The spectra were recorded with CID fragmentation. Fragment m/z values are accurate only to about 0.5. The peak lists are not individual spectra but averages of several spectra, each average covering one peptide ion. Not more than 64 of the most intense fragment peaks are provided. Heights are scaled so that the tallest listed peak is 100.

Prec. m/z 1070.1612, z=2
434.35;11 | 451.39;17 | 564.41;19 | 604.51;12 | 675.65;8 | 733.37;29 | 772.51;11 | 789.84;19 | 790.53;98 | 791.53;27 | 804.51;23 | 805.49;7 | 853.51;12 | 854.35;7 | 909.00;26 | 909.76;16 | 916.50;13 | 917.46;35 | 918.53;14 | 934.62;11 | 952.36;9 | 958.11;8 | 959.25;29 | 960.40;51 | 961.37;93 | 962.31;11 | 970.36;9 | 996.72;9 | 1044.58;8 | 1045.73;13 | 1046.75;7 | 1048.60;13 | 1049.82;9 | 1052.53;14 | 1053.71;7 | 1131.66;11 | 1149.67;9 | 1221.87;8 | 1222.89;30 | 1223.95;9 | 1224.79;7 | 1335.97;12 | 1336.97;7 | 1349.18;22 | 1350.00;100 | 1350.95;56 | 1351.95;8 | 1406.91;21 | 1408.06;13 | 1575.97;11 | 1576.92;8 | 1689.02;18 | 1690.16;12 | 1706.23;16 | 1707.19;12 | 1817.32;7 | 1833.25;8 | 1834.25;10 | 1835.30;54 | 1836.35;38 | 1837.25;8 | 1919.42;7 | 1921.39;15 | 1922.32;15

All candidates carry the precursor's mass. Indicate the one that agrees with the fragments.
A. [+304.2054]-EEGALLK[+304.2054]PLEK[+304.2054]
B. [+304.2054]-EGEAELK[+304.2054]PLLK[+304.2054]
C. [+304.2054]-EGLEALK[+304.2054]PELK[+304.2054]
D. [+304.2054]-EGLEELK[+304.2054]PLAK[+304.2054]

C
Matching b and y ions: 13 for A, 7 for B, 17 for C and 9 for D.

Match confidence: firm
What each peak is:
b7	1350.00
y4	790.53
b7 isotope	1350.95
b6	917.46
y5	1222.89
b4	733.37
y4 isotope	791.53
b5	804.51
y7	1406.91
y2	564.41
b10	1689.02
y1	451.39
y10	1706.23
b6 isotope	918.53
y7 isotope	1408.06
y10^2+	853.51
b3	604.51
b10 isotope	1690.16
y10 isotope	1707.19
y6	1335.97
b9	1575.97
y4-18	772.51
b1 or y1-17	434.35
y5 isotope	1223.95
b9 isotope	1576.92
b5 isotope	805.49
y6 isotope	1336.97